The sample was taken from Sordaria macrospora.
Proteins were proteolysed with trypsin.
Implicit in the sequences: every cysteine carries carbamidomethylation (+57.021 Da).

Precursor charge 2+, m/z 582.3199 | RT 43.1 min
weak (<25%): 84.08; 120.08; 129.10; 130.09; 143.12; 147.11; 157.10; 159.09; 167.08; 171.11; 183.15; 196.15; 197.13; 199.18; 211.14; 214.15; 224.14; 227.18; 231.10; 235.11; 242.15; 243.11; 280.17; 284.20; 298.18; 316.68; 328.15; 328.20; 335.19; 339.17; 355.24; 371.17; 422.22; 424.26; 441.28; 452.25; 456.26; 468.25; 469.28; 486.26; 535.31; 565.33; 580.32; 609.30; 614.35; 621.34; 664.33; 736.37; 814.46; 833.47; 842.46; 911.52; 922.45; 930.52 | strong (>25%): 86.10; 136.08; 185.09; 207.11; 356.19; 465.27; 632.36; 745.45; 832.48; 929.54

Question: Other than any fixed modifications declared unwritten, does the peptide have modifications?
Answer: No reportable modification.

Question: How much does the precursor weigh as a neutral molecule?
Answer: The value is 1162.625 Da, the product of (m/z − 1.00728) and 2.

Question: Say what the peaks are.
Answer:
ion	m/z
y(1) +K	147.11
y(3) +ST	335.19
y(4) +S	422.22
y(5) +I	535.31
y(6) +P	632.36
y(6)^2	316.68
y(7) +L	745.45
y(8) +S	832.48
y(9) +P	929.54
y(9)^2	465.27
b(2) +AY	235.11
y(1)-H2O	129.10
y(1)-NH3	130.09
y(6)-H2O	614.35
y(8)-H2O	814.46
y(9)-H2O	911.52
y(9)-H2O^2	456.26
a(2)	207.11
internal PS-CO	157.10
internal PS-H2O	167.08
internal LP-CO	183.15
internal PS	185.09
internal LP	211.14
internal PSL-H2O	280.17
internal PSL	298.18
internal PISST	486.26
K-NH3 immonium	84.08
L/I immonium	86.10
Y immonium	136.08

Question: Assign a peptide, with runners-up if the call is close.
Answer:
- AYPSLPISSTK | 99%

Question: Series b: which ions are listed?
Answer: b2.

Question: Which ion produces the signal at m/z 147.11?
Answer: Assignment for m/z 147.11: y(1), i.e. the last residue (K), charge 1+.

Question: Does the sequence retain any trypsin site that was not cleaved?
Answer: Missed cleavages: none.